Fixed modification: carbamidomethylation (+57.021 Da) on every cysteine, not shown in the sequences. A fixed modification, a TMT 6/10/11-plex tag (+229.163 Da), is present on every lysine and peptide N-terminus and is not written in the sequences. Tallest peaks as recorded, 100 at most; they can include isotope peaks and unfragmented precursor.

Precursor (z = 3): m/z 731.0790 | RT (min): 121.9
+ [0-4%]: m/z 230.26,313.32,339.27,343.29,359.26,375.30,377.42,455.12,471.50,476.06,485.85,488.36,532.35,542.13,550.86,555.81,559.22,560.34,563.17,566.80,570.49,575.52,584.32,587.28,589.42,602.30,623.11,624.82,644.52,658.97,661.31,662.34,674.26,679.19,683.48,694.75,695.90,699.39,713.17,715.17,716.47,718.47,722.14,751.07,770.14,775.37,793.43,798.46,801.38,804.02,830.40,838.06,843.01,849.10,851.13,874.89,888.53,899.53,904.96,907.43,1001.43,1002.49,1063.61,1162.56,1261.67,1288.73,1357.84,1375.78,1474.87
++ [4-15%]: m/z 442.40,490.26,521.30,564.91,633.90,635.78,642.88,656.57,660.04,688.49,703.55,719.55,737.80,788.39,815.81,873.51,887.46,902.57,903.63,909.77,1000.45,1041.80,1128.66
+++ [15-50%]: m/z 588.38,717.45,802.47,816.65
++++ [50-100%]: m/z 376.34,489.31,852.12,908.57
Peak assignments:
376.34	y1 +K
489.31	y2 +L
588.38	y3 +V
717.45	y4 +E
816.65	y5 +V
660.04	y10++
343.29	b1 +I
442.40	b2 +V
703.55	b4 +CT
873.51	b6 +IG
1041.80	b8 +PA
521.30	b8++
1128.66	b9 +S
564.91	b9++
1288.73	b10 +C
802.47	b13++ +SVE
852.12	b14++ +V
908.57	b15++ +L
793.43	b13-H2O++
843.01	b14-H2O++
788.39	a5
688.49	y11++ or b11++
377.42	y1 isotope
490.26	y2 isotope
589.42	y3 isotope
718.47	y4 isotope
Top candidate: IVCTIGPASCSVEVLK
How sure: 99%
Modified residues: only the fixed ones | Bonds covered: 12 of 15 | Order not shown by the fragments: C3-T4, I5-G6, P7-A8

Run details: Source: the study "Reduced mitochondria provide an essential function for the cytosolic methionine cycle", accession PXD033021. The sample comes from Paratrimastix pyriformis. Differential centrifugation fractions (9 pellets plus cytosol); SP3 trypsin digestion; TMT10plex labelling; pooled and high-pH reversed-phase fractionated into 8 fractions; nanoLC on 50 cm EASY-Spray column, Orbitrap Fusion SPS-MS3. Sample details: material: cells; tmt channels: differential centrifugation subcellular fractions (LOPIT). For digestion, trypsin was used. Spectra were recorded on Orbitrap Fusion using CID fragmentation. Fragments were measured at unit resolution, so match them within 0.5 m/z.